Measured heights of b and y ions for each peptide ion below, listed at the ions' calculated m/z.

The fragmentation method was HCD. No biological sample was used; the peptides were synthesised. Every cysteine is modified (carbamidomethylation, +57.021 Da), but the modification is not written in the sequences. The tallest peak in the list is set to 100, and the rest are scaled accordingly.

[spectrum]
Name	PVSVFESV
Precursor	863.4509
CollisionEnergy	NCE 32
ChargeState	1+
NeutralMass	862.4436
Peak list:
	118.086 : 3 = y1
	197.128 : 46 = b2
	205.118 : 11 = y2
	284.160 : 100 = b3
	383.229 : 47 = b4
	481.229 : 6 = y4
	530.297 : 18 = b5
	580.298 : 2 = y5
	659.340 : 18 = b6
	667.330 : 1 = y6
	746.372 : 5 = b7

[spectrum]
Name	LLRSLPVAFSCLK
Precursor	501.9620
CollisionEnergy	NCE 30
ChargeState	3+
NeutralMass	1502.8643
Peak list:
	147.113 : 5 = y1
	227.175 : 2 = b2
	260.197 : 7 = y2
	292.200 : 7 = b5(2+)
	327.668 : 7 = y5(2+)
	340.726 : 90 = b6(2+)
	363.186 : 2 = y6(2+)
	383.277 : 3 = b3
	390.261 : 3 = b7(2+)
	420.228 : 10 = y3
	425.779 : 4 = b8(2+)
	461.247 : 7 = y8(2+)
	470.309 : 13 = b4
	507.260 : 50 = y4
	583.393 : 79 = b5
	654.328 : 60 = y5
	695.897 : 4 = y12(2+)
	725.365 : 100 = y6
	779.514 : 35 = b7
	824.433 : 17 = y7
	850.551 : 17 = b8
	921.486 : 4 = y8

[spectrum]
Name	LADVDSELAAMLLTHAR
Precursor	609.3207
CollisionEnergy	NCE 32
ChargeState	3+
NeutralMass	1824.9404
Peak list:
	175.119 : 12 = y1
	185.128 : 56 = b2
	246.156 : 12 = y2
	299.177 : 2 = y5(2+)
	300.155 : 73 = b3
	355.719 : 2 = y6(2+)
	383.215 : 22 = y3
	399.224 : 3 = b4
	421.239 : 2 = y7(2+)
	456.758 : 7 = y8(2+)
	484.263 : 57 = y4
	492.276 : 9 = y9(2+)
	548.818 : 10 = y10(2+)
	597.347 : 57 = y5
	613.340 : 9 = y11(2+)
	656.856 : 16 = y12(2+)
	710.431 : 58 = y6
	714.369 : 30 = y13(2+)
	730.325 : 18 = b7
	763.903 : 17 = y14(2+)
	821.417 : 38 = y15(2+)
	841.471 : 73 = y7
	856.935 : 26 = y16(2+)
	912.508 : 100 = y8
	983.545 : 94 = y9
	985.484 : 6 = b10
	1096.630 : 39 = y10
	1225.672 : 11 = y11
	1312.704 : 8 = y12
	1427.731 : 6 = y13

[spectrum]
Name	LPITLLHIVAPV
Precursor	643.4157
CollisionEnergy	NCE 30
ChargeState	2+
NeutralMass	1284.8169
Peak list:
	211.144 : 11 = b2
	215.139 : 100 = y2
	286.176 : 19 = y3
	324.228 : 2 = b3
	394.755 : 11 = b7(2+)
	425.276 : 3 = b4
	451.297 : 11 = b8(2+)
	500.831 : 5 = b9(2+)
	536.350 : 6 = b10(2+)
	538.360 : 3 = b5
	586.874 : 2 = y11(2+)
	635.388 : 1 = y6
	651.444 : 4 = b6
	748.472 : 6 = y7
	788.503 : 17 = b7
	861.556 : 5 = y8
	901.587 : 11 = b8
	962.603 : 3 = y9
	1000.655 : 16 = b9
	1071.693 : 22 = b10
	1075.687 : 2 = y10

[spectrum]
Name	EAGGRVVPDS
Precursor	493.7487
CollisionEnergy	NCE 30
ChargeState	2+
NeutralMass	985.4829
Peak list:
	106.050 : 21 = y1
	201.087 : 6 = b2
	221.077 : 4 = y2
	318.130 : 100 = y3
	417.198 : 3 = y4
	471.231 : 2 = b5
	570.299 : 5 = b6
	669.368 : 60 = b7
	729.389 : 2 = y7
	786.410 : 26 = y8
	857.448 : 3 = y9
	881.448 : 10 = b9

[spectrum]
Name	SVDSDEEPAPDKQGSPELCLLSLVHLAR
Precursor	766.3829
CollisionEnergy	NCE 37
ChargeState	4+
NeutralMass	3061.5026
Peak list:
	175.119 : 16 = y1
	187.108 : 74 = b2
	246.156 : 16 = y2
	248.653 : 10 = y4(2+)
	298.187 : 3 = y5(2+)
	302.135 : 23 = b3
	359.240 : 19 = y3
	398.245 : 10 = y7(2+)
	454.787 : 6 = y8(2+)
	496.299 : 55 = y4
	591.345 : 3 = y10(2+)
	595.367 : 45 = y5
	708.452 : 32 = y6
	760.935 : 10 = y13(2+)
	795.484 : 100 = y7
	908.568 : 65 = y8
	961.038 : 3 = y17(2+)
	1021.652 : 32 = y9
	1067.078 : 13 = y19(2+)
	1151.123 : 6 = y21(2+)
	1181.682 : 29 = y10
	1294.766 : 10 = y11
	1520.862 : 13 = y13
	1664.915 : 6 = y15

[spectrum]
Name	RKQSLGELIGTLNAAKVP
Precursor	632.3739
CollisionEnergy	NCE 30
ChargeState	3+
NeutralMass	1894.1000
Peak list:
	116.071 : 2 = y1
	215.139 : 8 = y2
	400.225 : 32 = b7(2+)
	456.767 : 100 = b8(2+)
	513.309 : 44 = b9(2+)
	541.819 : 8 = b10(2+)
	592.343 : 20 = b11(2+)
	599.351 : 18 = y6
	613.378 : 9 = b5
	648.885 : 15 = b12(2+)
	670.399 : 5 = b6
	698.414 : 3 = y14(2+)
	705.907 : 26 = b13(2+)
	712.435 : 9 = y7
	741.425 : 53 = b14(2+)
	741.930 : 30 = y15(2+)
	799.442 : 38 = b7
	813.483 : 5 = y8
	870.504 : 32 = y9
	912.526 : 59 = b8
	983.588 : 8 = y10
	1025.610 : 21 = b9
	1082.632 : 6 = b10

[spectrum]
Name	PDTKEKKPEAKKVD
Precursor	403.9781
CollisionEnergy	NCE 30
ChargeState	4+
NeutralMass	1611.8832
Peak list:
	134.045 : 34 = y1
	213.087 : 32 = b2
	233.113 : 11 = y2
	280.674 : 68 = y5(2+)
	314.135 : 7 = b3
	348.213 : 7 = y9(3+)
	361.208 : 14 = y3
	393.721 : 43 = y7(2+)
	414.235 : 11 = b7(2+)
	433.926 : 7 = y11(3+)
	442.230 : 5 = b4
	457.769 : 14 = y8(2+)
	460.933 : 14 = b12(3+)
	467.608 : 75 = y12(3+)
	489.303 : 16 = y4
	493.956 : 16 = b13(3+)
	505.951 : 100 = y13(3+)
	521.816 : 14 = y9(2+)
	527.282 : 14 = b9(2+)
	560.340 : 16 = y5
	571.272 : 7 = b5
	586.338 : 18 = y10(2+)
	650.385 : 9 = y11(2+)
	786.436 : 18 = y7

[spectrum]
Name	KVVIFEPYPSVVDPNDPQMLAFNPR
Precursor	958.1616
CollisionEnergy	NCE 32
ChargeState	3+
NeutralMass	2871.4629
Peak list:
	175.119 : 7 = y1
	228.171 : 2 = b2
	272.172 : 35 = y2
	327.239 : 7 = b3
	386.215 : 24 = y3
	407.247 : 2 = b7(2+)
	440.323 : 12 = b4
	533.283 : 28 = y4
	537.282 : 24 = y9(2+)
	587.392 : 12 = b5
	594.795 : 2 = y10(2+)
	604.320 : 55 = y5
	700.343 : 24 = y12(2+)
	716.434 : 38 = b6
	717.404 : 43 = y6
	757.856 : 3 = y13(2+)
	813.487 : 4 = b7
	848.445 : 30 = y7
	948.967 : 2 = y17(2+)
	976.550 : 38 = b8
	1073.556 : 100 = y9
	1160.635 : 7 = b10
	1188.583 : 12 = y10
	1259.703 : 11 = b11
	1302.626 : 6 = y11
	1358.772 : 9 = b12
	1399.679 : 30 = y12
	1473.799 : 15 = b13
	1514.706 : 9 = y13
	1613.774 : 3 = y14
	1799.921 : 3 = b16

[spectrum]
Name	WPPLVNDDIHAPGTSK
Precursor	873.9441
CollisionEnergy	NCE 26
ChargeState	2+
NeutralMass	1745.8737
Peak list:
	284.139 : 26 = b2
	381.192 : 5 = b3
	489.267 : 38 = y5
	494.276 : 5 = b4
	560.304 : 10 = y6
	593.345 : 8 = b5
	697.363 : 8 = y7
	732.378 : 31 = y14(2+)
	780.904 : 100 = y15(2+)
	810.447 : 8 = y8
	822.414 : 3 = b7
	925.474 : 5 = y9
	937.441 : 3 = b8
	1154.544 : 10 = y11
	1187.584 : 5 = b10
	1253.612 : 8 = y12
	1258.621 : 18 = b11
	1463.749 : 41 = y14

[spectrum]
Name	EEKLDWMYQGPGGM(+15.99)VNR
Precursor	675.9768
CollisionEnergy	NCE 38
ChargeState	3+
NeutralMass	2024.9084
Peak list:
	175.119 : 47 = y1
	259.092 : 3 = b2
	289.162 : 24 = y2
	373.684 : 87 = y7(2+)
	388.230 : 26 = y3
	402.195 : 21 = y8(2+)
	500.271 : 13 = b4
	535.266 : 13 = y4
	592.287 : 29 = y5
	615.298 : 24 = b5
	649.309 : 79 = y6
	746.361 : 74 = y7
	801.378 : 18 = b6
	803.383 : 100 = y8
	931.441 : 18 = y9
	932.418 : 29 = b7
	1094.505 : 5 = y10